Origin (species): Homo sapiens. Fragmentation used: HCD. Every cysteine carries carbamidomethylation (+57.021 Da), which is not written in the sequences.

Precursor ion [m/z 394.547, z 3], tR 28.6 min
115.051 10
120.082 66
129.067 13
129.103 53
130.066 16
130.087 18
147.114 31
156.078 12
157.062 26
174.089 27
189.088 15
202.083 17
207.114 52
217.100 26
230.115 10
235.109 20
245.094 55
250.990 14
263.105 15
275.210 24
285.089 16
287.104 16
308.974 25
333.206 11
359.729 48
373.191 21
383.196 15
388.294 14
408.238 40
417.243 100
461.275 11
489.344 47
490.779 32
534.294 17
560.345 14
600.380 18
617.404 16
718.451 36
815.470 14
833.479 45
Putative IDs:
* NSFDTQTLKK [99%]
Explained intensity: 73%; Backbone bonds with an ion: 9 of 9; Precursor neutral mass: 1180.619 Da; Order taken from the database: none
Fragment annotation:
imm. F: 120.082
y_1-H2O: 129.103
y_1-NH3: 130.087
y_1: 147.114
a_2: 174.089
b_2: 202.083
int. SF-CO: 207.114
int. SF-H2O: 217.100
int. TQ: 230.115
int. SF: 235.109
int. FD: 263.105
y_2: 275.210
y_6^2+: 359.729
y_3: 388.294
y_7-H2O^2+: 408.238
y_7^2+: 417.243
y_4: 489.344
y_8^2+: 490.779
y_9^2+: 534.294
y_5-NH3: 600.380
y_5: 617.404
y_6: 718.451
y_7-H2O: 815.470
y_7: 833.479